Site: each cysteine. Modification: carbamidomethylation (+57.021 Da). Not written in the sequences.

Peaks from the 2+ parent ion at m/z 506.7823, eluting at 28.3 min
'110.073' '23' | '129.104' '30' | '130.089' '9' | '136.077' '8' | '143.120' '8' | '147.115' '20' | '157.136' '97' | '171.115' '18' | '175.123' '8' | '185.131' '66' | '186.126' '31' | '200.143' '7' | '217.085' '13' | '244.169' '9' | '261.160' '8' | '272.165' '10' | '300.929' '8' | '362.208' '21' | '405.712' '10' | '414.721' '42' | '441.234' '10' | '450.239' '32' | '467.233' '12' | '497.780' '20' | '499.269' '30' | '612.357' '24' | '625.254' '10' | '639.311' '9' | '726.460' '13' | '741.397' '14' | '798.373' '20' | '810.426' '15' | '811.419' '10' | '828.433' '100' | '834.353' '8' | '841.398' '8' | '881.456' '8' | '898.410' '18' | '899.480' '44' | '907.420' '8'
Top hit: LASELHTNK
Confidence: very high, 99%
Runners-up: none
Modified residues: none
Chemical formula: C43H73N13O15
Calculated mass: 1011.5349 Da
Bonds covered: 8 of 8
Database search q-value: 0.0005
Specificity: one end was not made by the enzyme
Residues the ladder does not order: none
Assignments:
147.12 y1+
261.16 y2+
362.21 y3+
499.27 y4+
612.36 y5+
741.40 y6+
828.43 y7+
414.72 y7++
899.48 y8+
450.24 y8++
185.13 b2+
272.17 b3+
129.10 y1-H2O+
130.09 y1-NH3+
810.43 y7-H2O+
405.71 y7-H2O++
881.46 y8-H2O+
441.23 y8-H2O++
157.14 a2+
244.17 a3+
497.78 p-H2O++
217.09 internal SE
467.23 internal SELH
110.07 imm(H)

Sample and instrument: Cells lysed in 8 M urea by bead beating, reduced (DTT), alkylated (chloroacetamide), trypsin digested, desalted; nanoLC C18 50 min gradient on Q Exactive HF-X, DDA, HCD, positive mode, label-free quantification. Recorded for this sample: material: bacterial cells; medium: meat simulation medium; time: exponential growth phase. Digestion enzyme: trypsin. Instrument used: Q Exactive HF-X. Fragmentation used: HCD.